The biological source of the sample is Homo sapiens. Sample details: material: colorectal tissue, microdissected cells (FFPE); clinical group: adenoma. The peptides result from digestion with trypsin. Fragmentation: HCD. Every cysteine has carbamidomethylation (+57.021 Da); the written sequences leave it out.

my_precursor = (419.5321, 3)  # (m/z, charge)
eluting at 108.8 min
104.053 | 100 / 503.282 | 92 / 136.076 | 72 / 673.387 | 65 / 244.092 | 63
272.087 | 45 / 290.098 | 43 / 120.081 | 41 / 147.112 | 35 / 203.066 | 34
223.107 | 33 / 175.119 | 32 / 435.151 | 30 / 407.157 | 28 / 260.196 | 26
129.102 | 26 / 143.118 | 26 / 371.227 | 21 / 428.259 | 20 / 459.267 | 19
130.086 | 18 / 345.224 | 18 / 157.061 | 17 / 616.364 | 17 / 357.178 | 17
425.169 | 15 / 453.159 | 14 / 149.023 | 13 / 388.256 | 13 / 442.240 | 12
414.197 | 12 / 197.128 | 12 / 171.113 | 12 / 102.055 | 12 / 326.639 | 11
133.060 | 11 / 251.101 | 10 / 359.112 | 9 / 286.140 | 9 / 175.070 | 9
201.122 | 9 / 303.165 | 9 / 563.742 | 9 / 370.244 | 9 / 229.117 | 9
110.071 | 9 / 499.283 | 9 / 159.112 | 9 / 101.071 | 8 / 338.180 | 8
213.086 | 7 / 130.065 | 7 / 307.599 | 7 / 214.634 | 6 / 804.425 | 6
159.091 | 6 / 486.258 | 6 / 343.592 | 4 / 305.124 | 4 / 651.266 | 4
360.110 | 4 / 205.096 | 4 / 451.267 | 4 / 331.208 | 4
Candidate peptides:
1. SDSYMGLDQIK (confident, 99%)
Molecular formula: C53H85N13O20S; Precursor error: -0.8 ppm; Matched intensity: 71%; Protein match: Translocation protein SEC63 homolog (SEC63, Q9UGP8); Location: 700-710; Protein's organism: Homo sapiens; Order not shown by the fragments: S1-D2
Fragment annotation:
147.112 → y1
260.196 → y2
388.256 → y3
503.282 → y4
616.364 → y5
673.387 → y6
804.425 → y7
203.066 → b2
290.098 → b3
453.159 → b4
129.102 → y1-H2O
130.086 → y1-NH3
370.244 → y3-H2O
371.227 → y3-NH3
486.258 → y4-NH3
272.087 → b3-H2O
435.151 → b4-H2O
175.070 → a2
425.169 → a4
143.118 → int. GL-CO
171.113 → int. GL
201.122 → int. LD-CO
223.107 → int. SY-CO
229.117 → int. LD
244.092 → int. DQ
251.101 → int. SY
286.140 → int. GLD
357.178 → int. LDQ
414.197 → int. GLDQ
101.071 → Q immonium
104.053 → M immonium
136.076 → Y immonium